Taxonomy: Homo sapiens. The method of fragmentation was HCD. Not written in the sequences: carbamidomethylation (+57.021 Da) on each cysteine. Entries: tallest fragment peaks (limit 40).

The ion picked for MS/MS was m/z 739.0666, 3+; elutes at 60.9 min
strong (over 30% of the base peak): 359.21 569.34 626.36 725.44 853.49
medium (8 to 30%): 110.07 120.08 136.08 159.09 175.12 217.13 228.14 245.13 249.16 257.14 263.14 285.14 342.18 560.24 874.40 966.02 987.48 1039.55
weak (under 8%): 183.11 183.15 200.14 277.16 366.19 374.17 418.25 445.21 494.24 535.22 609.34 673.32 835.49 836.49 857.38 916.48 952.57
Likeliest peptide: YLPFEADISNLVQVGPLPSR, probability 90%
Modifications: none
Calculated monoisotopic mass: 2214.1685 Da
Bond coverage: 7 of 19
Protein's organism: Homo sapiens
Order not shown by the fragments: Y1-L2, P3-V12, P16-L17, P18-S19
Identified fragments: 175.12 (y1); 359.21 (y3); 569.34 (y5); 626.36 (y6); 725.44 (y7); 853.49 (y8); 277.16 (b2); 342.18 (y3-NH3); 228.14 (y4-NH3²⁺); 609.34 (y6-NH3); 835.49 (y8-H2O); 418.25 (y8-H2O²⁺); 249.16 (a2); 217.13 (internal PF-CO); 245.13 (internal PF); 374.17 (internal PFE); 445.21 (internal PFEA); 560.24 (internal PFEAD); 673.32 (internal PFEADI); 120.08 (immonium F); 136.08 (immonium Y)